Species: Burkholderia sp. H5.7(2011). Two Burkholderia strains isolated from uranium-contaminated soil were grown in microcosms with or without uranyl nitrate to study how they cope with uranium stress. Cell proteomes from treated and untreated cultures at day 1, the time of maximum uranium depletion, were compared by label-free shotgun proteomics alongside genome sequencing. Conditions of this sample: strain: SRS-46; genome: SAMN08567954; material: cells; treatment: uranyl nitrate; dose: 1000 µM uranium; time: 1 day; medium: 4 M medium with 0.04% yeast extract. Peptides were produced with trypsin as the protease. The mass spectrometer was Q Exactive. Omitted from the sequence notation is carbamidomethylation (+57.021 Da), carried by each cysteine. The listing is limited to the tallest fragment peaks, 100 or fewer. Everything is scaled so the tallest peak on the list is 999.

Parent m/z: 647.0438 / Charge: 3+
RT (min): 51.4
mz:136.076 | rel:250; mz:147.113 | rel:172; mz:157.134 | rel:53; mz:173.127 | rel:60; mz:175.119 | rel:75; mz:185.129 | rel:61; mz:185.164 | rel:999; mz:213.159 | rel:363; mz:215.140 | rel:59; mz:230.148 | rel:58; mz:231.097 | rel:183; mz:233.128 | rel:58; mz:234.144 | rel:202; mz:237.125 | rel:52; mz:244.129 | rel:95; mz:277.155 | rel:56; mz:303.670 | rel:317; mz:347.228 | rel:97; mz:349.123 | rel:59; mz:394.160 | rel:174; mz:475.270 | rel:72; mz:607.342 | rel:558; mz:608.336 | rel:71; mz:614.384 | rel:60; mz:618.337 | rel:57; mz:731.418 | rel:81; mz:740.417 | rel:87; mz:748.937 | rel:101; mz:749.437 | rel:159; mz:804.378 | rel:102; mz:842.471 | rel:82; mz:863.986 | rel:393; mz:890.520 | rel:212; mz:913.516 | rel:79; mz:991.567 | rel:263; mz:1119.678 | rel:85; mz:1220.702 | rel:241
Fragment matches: 185.164 a2 | 607.342 y5 | 863.986 y15^2 | 213.159 b2 | 136.076 Y immonium | 234.144 y2 | 231.097 int(TE) | 394.160 int(TEY) | 147.113 y1 | 749.437 y13^2 13C | 748.937 y13^2 | 347.228 y3 | 740.417 y13-NH3^2 | 1119.678 y10 | 913.516 y16^2 | 215.140 int(LT) | 230.148 int(TK) | 277.155 int(YL)
Top candidate: IVTEYLTKTGLLPYLSK (confidence 99%)
Theoretical neutral mass: 1938.1078 Da | Backbone bonds with an ion: 8 of 16